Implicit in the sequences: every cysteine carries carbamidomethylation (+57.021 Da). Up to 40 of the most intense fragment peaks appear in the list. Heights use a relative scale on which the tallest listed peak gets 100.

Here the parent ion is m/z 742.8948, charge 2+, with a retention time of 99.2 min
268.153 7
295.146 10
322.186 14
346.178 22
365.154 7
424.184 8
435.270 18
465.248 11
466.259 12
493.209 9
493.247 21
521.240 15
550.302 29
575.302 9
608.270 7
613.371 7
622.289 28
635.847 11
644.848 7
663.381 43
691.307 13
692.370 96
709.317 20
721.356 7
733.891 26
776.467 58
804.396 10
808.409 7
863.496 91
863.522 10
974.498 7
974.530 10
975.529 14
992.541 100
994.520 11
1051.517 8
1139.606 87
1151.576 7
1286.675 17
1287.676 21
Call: TPFFESLIDLFR, 99%
Modifications: none | Molecular formula: C72H105N15O19 | Theoretical neutral mass: 1483.7711 Da | Precursor error: +2.6 ppm | Matched intensity: 86% | Backbone bonds with an ion: 10 of 11 | Observed mass: 1483.775 Da | Residues whose order the peaks leave open: F11-R12
Fragment ions: 295.146 [FF internal]; 322.186 [y2]; 346.178 [b3]; 424.184 [FFE internal]; 435.270 [y3]; 465.248 [a4]; 493.247 [b4]; 521.240 [PFFE internal]; 550.302 [y4]; 608.270 [PFFES internal]; 622.289 [b5]; 663.381 [y5]; 691.307 [b6-H2O]; 692.370 [y11 2+]; 709.317 [b6]; 721.356 [PFFESL internal]; 733.891 [parent-H2O 2+]; 776.467 [y6]; 804.396 [b7-H2O]; 863.496 [y7]; 974.530 [y8-H2O]; 992.541 [y8]; 1139.606 [y9]; 1286.675 [y10]; 1287.676 [y10 iso1]

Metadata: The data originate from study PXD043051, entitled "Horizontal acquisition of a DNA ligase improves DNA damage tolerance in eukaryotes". Sample origin: Adineta vaga. Experimental condition: material: whole animal soluble protein extract. Digested with trypsin. Data acquired on timsTOF Pro.